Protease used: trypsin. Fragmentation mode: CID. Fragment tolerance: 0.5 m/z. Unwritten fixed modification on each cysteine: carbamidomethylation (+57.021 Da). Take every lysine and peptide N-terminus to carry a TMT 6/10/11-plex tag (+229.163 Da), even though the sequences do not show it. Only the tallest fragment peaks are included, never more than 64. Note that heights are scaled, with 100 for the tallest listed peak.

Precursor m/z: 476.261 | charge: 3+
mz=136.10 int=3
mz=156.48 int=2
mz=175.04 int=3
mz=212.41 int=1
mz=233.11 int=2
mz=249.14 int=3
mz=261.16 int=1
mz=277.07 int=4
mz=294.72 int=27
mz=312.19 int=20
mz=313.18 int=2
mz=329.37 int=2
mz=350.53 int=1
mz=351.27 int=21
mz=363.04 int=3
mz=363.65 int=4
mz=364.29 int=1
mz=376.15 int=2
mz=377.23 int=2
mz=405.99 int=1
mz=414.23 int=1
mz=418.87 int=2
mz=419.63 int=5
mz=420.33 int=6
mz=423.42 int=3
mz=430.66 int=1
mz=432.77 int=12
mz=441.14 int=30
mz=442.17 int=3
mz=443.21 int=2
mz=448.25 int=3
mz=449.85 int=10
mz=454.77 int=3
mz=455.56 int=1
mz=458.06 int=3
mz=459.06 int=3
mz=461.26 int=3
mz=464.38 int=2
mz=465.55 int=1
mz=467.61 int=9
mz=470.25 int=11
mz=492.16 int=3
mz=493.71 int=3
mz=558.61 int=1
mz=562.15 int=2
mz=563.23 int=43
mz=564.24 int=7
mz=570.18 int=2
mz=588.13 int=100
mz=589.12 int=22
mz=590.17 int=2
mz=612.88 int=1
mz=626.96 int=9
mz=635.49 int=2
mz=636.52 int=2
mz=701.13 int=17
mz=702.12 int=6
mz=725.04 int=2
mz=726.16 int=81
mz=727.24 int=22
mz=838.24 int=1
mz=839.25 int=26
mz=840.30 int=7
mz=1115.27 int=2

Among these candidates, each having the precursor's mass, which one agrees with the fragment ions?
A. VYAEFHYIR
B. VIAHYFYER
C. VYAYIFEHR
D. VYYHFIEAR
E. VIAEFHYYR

Option C. b and y ions matched in the spectrum: 10 for A, 8 for B, 16 for C, 6 for D and 6 for E.

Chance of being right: 99%
Peak annotations: y4+ = 588.13; b4+ = 726.16; b3+ = 563.23; y3+ = 441.14; y4++ = 294.72; b5+ = 839.25; y4+ iso1 = 589.12; b4+ iso1 = 727.24; y5++ = 351.27; y2+ = 312.19; y5+ = 701.13; y6++ = 432.77; precursor-H2O+++ = 470.25; b8++ = 626.96; b3+ iso1 = 564.24; b5+ iso1 = 840.30; y5+ iso1 = 702.12; b5++ = 420.33; b4++ = 363.65; y3+ iso1 = 442.17; y7-H2O++ = 459.06; y1+ = 175.04; b6++ = 493.71; Imm-Y = 136.10; b2+ = 492.16; y4-H2O+ = 570.18; y2++ = 156.48